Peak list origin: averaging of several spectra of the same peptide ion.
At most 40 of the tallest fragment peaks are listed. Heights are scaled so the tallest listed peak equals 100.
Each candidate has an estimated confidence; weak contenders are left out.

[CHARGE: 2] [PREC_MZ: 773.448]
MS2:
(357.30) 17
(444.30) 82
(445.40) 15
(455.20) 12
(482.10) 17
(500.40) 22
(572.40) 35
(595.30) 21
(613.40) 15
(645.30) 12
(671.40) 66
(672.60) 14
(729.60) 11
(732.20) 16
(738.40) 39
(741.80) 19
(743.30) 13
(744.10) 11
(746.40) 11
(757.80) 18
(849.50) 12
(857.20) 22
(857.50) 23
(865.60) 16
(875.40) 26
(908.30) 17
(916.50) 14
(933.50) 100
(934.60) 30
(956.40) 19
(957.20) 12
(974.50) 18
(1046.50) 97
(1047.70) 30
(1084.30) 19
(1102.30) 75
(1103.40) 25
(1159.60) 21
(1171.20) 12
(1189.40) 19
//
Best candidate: IDGTILYVVQSPLK (0.99)
Mods: none; Molecular formula: C72H120N16O21; Monoisotopic mass: 1544.8814 Da; Explained intensity: 64%; Cleavages seen: 7 of 13; From protein: S1-like domain-containing protein C146.08c (SPBC146.08c, Q9Y803); Location: 79-92; Taxon: Schizosaccharomyces pombe
Fragment matches: y3 at 357.30, y4 at 444.30, y4 isotope at 445.40, b5-H2O at 482.10, b5 at 500.40, y5 at 572.40, b6-H2O at 595.30, b6 at 613.40, y6 at 671.40, y6 isotope at 672.60, b8-H2O at 857.50, b8 at 875.40, y8-NH3 at 916.50, y8 at 933.50, y8 isotope at 934.60, b9-H2O at 956.40, b9 at 974.50, y9 at 1046.50, y9 isotope at 1047.70, y10 at 1159.60

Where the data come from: The sample material stems from Schizosaccharomyces pombe. Spectra were acquired by CID fragmentation. Expect fragment mass errors of up to 0.5 m/z.